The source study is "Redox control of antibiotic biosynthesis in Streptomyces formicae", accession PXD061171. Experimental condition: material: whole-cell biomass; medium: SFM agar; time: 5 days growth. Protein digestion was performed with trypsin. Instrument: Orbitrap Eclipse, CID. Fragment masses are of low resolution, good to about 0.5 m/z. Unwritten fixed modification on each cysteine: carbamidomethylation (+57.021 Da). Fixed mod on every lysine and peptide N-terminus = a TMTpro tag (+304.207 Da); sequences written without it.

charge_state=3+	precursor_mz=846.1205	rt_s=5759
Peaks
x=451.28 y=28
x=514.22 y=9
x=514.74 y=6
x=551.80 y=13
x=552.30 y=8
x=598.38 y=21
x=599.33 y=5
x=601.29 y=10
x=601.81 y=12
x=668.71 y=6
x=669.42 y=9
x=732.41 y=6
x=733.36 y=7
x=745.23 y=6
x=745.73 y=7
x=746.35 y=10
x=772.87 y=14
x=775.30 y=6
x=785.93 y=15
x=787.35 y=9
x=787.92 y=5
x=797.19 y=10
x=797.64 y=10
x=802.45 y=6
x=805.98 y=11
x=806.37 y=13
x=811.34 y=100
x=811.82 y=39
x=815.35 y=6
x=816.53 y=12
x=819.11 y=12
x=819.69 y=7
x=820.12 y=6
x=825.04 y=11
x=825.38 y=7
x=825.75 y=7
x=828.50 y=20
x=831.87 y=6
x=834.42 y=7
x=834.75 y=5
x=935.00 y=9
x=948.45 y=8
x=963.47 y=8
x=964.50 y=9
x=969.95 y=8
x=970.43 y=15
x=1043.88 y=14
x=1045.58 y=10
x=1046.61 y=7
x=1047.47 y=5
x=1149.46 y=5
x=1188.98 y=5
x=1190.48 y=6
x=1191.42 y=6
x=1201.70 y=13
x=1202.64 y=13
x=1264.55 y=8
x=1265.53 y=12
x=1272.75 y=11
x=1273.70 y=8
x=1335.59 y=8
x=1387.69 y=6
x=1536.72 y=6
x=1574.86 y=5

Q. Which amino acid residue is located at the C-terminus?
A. K = lysine.

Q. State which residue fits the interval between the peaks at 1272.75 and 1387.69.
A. Between the peaks lies a gap of 114.94, matching aspartate (D), for which the residue mass is 115.03.

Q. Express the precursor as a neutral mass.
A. Applying (m/z − 1.00728) × 3 yields 2535.340 Da.

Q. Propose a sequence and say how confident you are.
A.
  TGPLASTLGVADWM[Oxidation]M[Oxidation]AFK (firm, 99%)

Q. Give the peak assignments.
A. 451.28 [y1]; 598.38 [y2]; 970.43 [b16(2+)]; 1043.88 [b17(2+)]; 551.80 [b9(2+)]; 1201.70 [b10]; 601.81 [b10(2+)]; 816.53 [y4]; 1272.75 [b11]; 746.35 [y10(2+)]; 1045.58 [b8]; 669.42 [y3]; 787.35 [b13(2+)]; 1335.59 [y8]; 963.47 [y5]; 1264.55 [y7]; 1273.70 [b11 iso1]; 1046.61 [b8 iso1]; 1387.69 [b12]; 599.33 [y2 iso1]; 1149.46 [y6]